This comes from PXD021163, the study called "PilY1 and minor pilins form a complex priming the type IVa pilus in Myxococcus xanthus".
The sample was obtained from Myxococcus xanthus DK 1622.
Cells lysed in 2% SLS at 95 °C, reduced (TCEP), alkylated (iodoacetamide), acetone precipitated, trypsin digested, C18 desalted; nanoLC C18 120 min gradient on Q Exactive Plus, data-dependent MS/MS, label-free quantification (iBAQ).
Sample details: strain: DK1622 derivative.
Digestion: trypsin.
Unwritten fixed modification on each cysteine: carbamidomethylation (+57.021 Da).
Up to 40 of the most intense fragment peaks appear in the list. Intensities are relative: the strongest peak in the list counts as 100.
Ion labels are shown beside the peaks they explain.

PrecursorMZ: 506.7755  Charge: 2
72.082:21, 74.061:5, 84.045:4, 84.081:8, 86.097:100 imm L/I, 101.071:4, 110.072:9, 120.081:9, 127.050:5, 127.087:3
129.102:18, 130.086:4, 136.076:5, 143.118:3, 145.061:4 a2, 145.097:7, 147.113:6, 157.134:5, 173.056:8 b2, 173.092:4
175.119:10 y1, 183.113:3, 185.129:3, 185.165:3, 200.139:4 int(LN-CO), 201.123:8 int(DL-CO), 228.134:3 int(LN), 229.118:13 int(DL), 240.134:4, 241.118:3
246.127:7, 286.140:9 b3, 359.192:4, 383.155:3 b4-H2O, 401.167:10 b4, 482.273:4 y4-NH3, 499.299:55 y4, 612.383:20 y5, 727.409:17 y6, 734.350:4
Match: GDLDLPLNR [0.99]
Modifications: none; Molecular formula: C43H73N13O15; Calculated mass: 1011.5349 Da; Share of listed intensity explained: 64%; Bond coverage: 5 of 8; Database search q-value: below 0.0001; Protein match: Polyprenyl synthase family protein (MXAN_3678, Q1D658); Protein positions: 158-166; Species: Myxococcus xanthus; Measured neutral mass: 1011.536 Da